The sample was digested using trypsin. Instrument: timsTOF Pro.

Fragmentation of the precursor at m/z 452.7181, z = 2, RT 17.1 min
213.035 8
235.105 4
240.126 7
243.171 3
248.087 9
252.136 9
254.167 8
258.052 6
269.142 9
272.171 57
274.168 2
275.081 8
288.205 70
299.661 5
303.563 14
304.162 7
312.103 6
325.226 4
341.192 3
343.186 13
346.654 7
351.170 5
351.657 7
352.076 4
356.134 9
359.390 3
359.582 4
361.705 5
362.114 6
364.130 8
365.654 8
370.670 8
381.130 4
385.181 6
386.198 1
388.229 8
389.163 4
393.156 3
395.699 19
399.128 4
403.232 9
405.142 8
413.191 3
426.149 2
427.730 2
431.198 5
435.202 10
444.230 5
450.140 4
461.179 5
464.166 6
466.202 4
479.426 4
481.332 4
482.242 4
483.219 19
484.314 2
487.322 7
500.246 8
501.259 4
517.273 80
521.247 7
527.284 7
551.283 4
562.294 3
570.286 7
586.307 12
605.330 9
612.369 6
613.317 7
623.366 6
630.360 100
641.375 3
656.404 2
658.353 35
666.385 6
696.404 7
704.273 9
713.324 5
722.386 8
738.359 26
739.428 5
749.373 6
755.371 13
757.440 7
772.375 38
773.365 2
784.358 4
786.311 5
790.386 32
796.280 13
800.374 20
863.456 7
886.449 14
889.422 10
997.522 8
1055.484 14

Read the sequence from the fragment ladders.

For precursor m/z 452.7181 and charge 2+: neutral mass 903.422 Da.

Series: y; read from: C-terminus; start: water plus a proton (19.018):
y2 288.205: +269.187 = a gap (could be L/I + R, in either order)
y3 403.232: +115.027 = D
y4 517.273: +114.041 = N
y5 630.360: +113.087 = L/I
y6 790.386: +160.026 = C(+57.02)
Intact peptide (MH+) less the final y ion: 114.04 = N

That gives NC(+57.02)LND[269.187]; these steps do not settle the rest. Mass does not tell L from I, so L stands for either.

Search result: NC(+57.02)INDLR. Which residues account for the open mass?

The gap of 269.187 is LR, calculated 269.185.
Peptide mass: 903.423 Da (calculated).

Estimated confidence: confident, 98%
Ion assignments: 288.21 y2; 403.23 y3; 517.27 y4; 630.36 y5; 790.39 y6; 395.70 y6++; 275.08 b2; 386.20 y3-NH3; 500.25 y4-NH3; 772.38 y6-H2O; 773.37 y6-NH3; 258.05 b2-NH3